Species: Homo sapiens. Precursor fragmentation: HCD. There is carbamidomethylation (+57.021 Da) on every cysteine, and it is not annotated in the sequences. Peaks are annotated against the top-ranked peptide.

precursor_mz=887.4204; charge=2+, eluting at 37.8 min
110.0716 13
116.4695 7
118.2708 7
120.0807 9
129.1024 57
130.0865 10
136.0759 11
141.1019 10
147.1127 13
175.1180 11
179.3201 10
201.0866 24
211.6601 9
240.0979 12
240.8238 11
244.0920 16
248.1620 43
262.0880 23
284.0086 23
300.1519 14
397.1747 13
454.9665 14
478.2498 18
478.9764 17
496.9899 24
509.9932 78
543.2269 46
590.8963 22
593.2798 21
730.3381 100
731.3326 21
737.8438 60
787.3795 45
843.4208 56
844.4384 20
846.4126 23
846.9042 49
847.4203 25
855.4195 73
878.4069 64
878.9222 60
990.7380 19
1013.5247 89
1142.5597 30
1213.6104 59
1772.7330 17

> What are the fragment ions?
y(1) +K = 147.1127, y(2) +T = 248.1620, y(4) +TE = 478.2498, y(5) +D = 593.2798, y(6) +H = 730.3381, y(7) +I = 843.4208, y(9) +GI = 1013.5247, y(10) +E = 1142.5597, y(11) +A = 1213.6104, y(13) 2+ +NM(+15.99) = 737.8438, y(14) 2+ +V = 787.3795, b(2) +EA = 201.0866, b(3) +V = 300.1519, y(1)-H2O = 129.1024, y(1)-NH3 = 130.0865, b(4)-NH3 = 397.1747, b(5)-H2O = 543.2269, precursor-CH4SO 2+ = 855.4195, precursor-H2O 2+ = 878.4069, int(NM(+15.99)) = 262.0880, H immonium = 110.0716

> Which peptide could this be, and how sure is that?
* EAVNM(+15.99)AEGIIHDTETK, 0.99

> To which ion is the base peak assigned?
Identity of m/z 730.3381: y(6) - the last 6 residues (HDTETK), charge 1+.

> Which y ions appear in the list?
y1, y2, y4, y5, y6, y7, y9, y10, y11, y13 and y14.

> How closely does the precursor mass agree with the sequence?
The calculated m/z comes out at 887.4198, for an error of +0.7 ppm.